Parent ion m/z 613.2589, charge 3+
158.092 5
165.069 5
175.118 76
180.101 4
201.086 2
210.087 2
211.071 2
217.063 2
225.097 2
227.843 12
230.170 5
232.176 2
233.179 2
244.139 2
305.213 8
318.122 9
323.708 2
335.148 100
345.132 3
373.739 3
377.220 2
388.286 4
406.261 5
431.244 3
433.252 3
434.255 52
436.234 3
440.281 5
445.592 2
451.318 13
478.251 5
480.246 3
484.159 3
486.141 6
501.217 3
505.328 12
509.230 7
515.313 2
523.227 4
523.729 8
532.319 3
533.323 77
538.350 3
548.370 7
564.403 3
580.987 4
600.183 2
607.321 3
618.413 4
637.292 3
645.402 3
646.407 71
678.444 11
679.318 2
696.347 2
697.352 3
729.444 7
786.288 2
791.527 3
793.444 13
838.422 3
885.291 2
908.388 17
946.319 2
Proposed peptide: [+304.2071]-EVLM[+15.9949]C[+57.0215]GNNNC[+47.9847]C[+57.0215]R
Est. probability: 90%
Runners-up: none close
Modified residues: a TMTpro tag on the N-terminus, oxidation on M4, carbamidomethylation on C5, trioxidation on C10 and carbamidomethylation on C11
Calculated mass: 1836.7548 Da
Error: +0.1 ppm
Intensity explained: 70%
Taxon: Homo sapiens
Order taken from the database: G6-N8
Assignments:
mz,ion
158.092,y1-NH3
175.118,y1
305.213,tag ion
318.122,y2-NH3
335.148,y2
406.261,a1
434.255,b1
486.141,y3
505.328,a2
515.313,b2-H2O
533.323,b2
600.183,y4
618.413,a3
646.407,b3
729.444,b4-CH4SO
793.444,b4
885.291,y7

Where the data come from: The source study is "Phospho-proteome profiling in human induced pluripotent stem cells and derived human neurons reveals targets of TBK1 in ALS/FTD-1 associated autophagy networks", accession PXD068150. Species of origin: Homo sapiens. Recorded for this sample: method: TMTpro 18-plex, Orbitrap HCD MS2. Digestion of the proteins employed trypsin. The spectra were recorded with HCD fragmentation.